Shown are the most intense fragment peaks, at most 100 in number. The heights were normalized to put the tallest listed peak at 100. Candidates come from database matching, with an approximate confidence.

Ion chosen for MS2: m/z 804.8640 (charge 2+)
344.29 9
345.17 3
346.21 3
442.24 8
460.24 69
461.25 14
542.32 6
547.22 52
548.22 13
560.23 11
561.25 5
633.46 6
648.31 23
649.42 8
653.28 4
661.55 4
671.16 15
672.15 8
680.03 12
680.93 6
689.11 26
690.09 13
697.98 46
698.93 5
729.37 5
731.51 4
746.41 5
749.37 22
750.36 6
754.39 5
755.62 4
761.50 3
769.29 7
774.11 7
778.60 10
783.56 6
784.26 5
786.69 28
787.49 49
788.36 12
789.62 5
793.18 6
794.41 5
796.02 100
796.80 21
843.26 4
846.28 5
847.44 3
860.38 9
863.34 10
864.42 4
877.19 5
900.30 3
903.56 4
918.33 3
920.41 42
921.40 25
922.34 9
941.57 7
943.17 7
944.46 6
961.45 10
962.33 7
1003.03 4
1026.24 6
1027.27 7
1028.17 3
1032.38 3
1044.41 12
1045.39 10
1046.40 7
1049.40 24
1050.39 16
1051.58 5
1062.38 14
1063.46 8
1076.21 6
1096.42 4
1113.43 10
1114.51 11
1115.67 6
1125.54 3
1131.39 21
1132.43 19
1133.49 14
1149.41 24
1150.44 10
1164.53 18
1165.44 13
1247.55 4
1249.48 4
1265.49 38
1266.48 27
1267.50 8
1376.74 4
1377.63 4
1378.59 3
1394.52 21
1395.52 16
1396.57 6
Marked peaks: 460.24 (y4) | 547.22 (y5) | 648.31 (y6) | 749.37 (y7) | 863.34 (y8) | 920.41 (y9) | 1049.40 (y10) | 1164.53 (y11) | 1265.49 (y12) | 1394.52 (y13) | 697.98 (y13++) | 754.39 (y14++) | 560.23 (b5) | 689.11 (b6) | 746.41 (b7) | 860.38 (b8) | 961.45 (b9) | 1062.38 (b10) | 1149.41 (b11) | 442.24 (y4-H2O) | 846.28 (y8-NH3) | 1032.38 (y10-NH3) | 1247.55 (y12-H2O) | 542.32 (b5-H2O) | 671.16 (b6-H2O) | 843.26 (b8-NH3) | 1044.41 (b10-H2O) | 1131.39 (b11-H2O) | 796.02 (precursor-H2O++) | 461.25 (y4 M+1) | 548.22 (y5 M+1) | 561.25 (b5 M+1) | 649.42 (y6 M+1) | 672.15 (b6-H2O M+1) | 690.09 (b6 M+1) | 750.36 (y7 M+1) | 864.42 (y8 M+1) | 921.40 (y9 M+1) | 962.33 (b9 M+1) | 1050.39 (y10 M+1) | 1063.46 (b10 M+1) | 1150.44 (b11 M+1) | 1165.44 (y11 M+1) | 1266.48 (y12 M+1) | 1395.52 (y13 M+1)
Rank 1: TLETDEGNTTSPTDK (very high)
Elemental formula: C64H105N17O31; Mass error: -1.7 ppm; Intensity explained: 67%; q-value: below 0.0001

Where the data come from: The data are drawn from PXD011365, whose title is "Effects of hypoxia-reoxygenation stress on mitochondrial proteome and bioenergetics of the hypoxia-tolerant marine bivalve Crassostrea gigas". The biological source of the sample is Magallana gigas. Sample conditions: material: gill mitochondria; extract: phosphoprotein-enriched mitochondrial proteins. Digestion was done with trypsin. Fragment m/z values are accurate only to about 0.5.